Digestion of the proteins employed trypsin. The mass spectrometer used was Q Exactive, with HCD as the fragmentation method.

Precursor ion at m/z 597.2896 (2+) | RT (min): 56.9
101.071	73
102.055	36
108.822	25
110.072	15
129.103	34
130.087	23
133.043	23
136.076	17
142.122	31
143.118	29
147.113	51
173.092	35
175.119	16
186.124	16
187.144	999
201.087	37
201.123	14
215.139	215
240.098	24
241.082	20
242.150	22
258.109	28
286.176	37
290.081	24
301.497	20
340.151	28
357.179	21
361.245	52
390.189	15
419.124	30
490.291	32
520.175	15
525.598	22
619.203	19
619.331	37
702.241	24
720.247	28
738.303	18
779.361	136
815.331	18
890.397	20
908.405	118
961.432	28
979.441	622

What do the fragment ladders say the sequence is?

Precursor at m/z 597.2896 and 2+, hence neutral mass 1192.565 Da.

y series from the C-terminal end, starting value H2O + H+ (19.018):
y1 147.113: +128.095 = K
y3 361.245: +214.132 = possibly L/I + T (order not shown)
y4 490.291: +129.046 = E
y5 619.331: +129.040 = E
y6 779.361: +160.030 = C(+57.02)
y7 908.405: +129.044 = E
y8 979.441: +71.036 = A
Interval from the last y ion to the full peptide (MH+): 214.13 = possibly L/I + T (order not shown)

b series | from N-terminus | start H+ (1.007):
b2 215.139: +214.132 = possibly L/I + T (order not shown)
b3 286.176: +71.037 = A

That gives [214.132 Da]AEC(cam)EE[214.132 Da]K; these steps do not settle the rest.

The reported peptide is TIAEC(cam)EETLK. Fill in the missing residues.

214.132 = TI (calculated 214.132)
214.132 = TL (calculated 214.132)
Calculated mass 1192.565 Da; observed 1192.565 Da.

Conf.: 99%
What each peak is: 187.144 a(2), 979.441 y(8), 215.139 b(2), 779.361 y(6), 908.405 y(7), 361.245 y(3), 147.113 y(1), 286.176 b(3), 619.331 y(5), 201.087 internal-AE, 102.055 immonium E, 173.092 internal-AE-CO, 129.103 y(1)-H2O, 490.291 y(4), 419.124 internal-EC(cam)E, 961.432 y(8)-H2O, 290.081 internal-EC(cam), 130.087 y(1)-NH3, 133.043 immonium C(cam), 890.397 y(7)-H2O, 815.331 b(7)-H2O, 520.175 internal-C(cam)EET, 390.189 y(6)++